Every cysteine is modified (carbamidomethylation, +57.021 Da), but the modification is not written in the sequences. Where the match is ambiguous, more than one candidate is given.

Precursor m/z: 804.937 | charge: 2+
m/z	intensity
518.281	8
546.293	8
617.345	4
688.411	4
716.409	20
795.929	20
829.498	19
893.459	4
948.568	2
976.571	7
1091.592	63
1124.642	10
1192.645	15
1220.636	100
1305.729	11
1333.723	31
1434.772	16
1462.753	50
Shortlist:
* RPYSVILFDEIEK (highly likely, 85%)
* another sequence or form (less likely, 15%)
Modifications: none
Elemental formula: C75H117N17O22
Monoisotopic mass: 1607.8559 Da
Explained intensity: 96%
Bonds covered: 8 of 12
Residues whose order the peaks leave open: R1-Y3, S4-I6
Peak labels: 518.281 y4; 546.293 b9++; 688.411 a6; 716.409 b6; 795.929 precursor-H2O++; 829.498 b7; 893.459 y7; 948.568 a8; 976.571 b8; 1091.592 b9; 1192.645 y10; 1220.636 b10; 1305.729 a11; 1333.723 b11; 1434.772 y12-H2O; 1462.753 b12

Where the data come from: The sample comes from Arabidopsis thaliana. The sample: strain: Col-0; time: 2.5 weeks growth; medium: soil, 16 hour photoperiod. The digestion used trypsin. MS/MS acquired on Q Exactive.